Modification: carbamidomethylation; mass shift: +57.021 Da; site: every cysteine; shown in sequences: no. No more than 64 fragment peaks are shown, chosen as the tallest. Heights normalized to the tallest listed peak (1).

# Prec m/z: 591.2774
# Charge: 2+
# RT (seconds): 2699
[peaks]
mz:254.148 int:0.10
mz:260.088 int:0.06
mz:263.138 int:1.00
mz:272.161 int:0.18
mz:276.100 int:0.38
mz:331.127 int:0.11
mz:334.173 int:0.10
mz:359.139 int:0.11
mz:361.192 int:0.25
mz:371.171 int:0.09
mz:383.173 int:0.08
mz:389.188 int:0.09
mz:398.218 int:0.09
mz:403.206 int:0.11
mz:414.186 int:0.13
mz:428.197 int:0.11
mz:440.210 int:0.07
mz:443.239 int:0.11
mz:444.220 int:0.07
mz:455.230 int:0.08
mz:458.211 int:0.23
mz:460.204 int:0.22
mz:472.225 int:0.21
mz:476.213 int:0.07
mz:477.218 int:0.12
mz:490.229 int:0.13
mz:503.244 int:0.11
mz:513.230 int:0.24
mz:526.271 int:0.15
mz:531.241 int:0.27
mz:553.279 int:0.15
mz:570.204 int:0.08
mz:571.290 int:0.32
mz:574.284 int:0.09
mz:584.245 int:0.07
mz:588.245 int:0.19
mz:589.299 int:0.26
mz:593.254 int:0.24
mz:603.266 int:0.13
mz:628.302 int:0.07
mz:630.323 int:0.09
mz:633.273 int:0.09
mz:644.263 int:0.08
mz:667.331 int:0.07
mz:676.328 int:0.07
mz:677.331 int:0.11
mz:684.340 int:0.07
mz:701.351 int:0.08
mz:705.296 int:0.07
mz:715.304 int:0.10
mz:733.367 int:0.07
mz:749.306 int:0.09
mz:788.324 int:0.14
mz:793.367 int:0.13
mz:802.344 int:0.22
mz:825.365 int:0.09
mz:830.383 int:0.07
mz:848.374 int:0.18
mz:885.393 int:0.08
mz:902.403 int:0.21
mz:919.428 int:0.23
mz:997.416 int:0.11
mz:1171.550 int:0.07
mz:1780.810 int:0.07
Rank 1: SMGITVSGDAPF (near certain, 99%)
PTMs: none
Intensity explained: 42%
Bond coverage: 8 of 11
From protein: Large ribosomal subunit protein uL11 (rplK, A5FIK2)
Position in protein: 134-145
Taxon: Flavobacterium johnsoniae
Precursor neutral mass: 1180.540 Da
Stretches of unproven order: S1-G3, P11-F12
Peak labels:
263.138 y2
276.100 b3
571.290 b6-H2O
589.299 b6
593.254 y6
919.428 b10
472.225 b5-H2O
848.374 b9
272.161 GIT internal
793.367 y8
490.229 b5
334.173 y3
254.148 GIT-H2O internal
371.171 b4-H2O
389.188 b4
733.367 b8
676.328 b7
830.383 b9-H2O
260.088 SGD internal

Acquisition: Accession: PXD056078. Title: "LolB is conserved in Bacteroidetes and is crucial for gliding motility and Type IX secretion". The sample analysed here came from Flavobacterium johnsoniae. Proteolysis: trypsin. Spectra were acquired on timsTOF Pro.